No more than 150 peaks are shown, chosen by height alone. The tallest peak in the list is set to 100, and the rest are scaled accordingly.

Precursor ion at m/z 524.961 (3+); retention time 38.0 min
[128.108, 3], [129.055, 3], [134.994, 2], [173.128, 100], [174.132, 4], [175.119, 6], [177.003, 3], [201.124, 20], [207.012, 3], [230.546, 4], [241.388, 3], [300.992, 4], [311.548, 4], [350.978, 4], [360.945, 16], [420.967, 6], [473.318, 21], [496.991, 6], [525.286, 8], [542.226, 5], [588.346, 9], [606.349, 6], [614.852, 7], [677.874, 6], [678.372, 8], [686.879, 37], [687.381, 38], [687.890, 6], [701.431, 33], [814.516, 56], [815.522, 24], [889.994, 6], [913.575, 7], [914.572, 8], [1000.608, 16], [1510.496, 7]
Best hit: SLGSNNSVILDGLKR (99%)
Mods: none
Calculated monoisotopic mass: 1571.8631 Da
Matched intensity: 80%
Residues whose order the peaks leave open: S1-L2, G3-S4, G12-K14
Peak labels:
- a2, 173.128
- y7, 814.516
- y13^2+i, 687.381
- y13^2, 686.879
- y6, 701.431
- y7+i, 815.522
- y4, 473.318
- b2, 201.124
- y9, 1000.608
- y5, 588.346
- y13-NH3^2, 678.372
- y8+i, 914.572
- y8, 913.575
- y11^2, 614.852
- y1, 175.119
- y13-H2O^2, 677.874
- a2+i, 174.132

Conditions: Organism of origin: Homo sapiens. The experiment used HCD for fragmentation.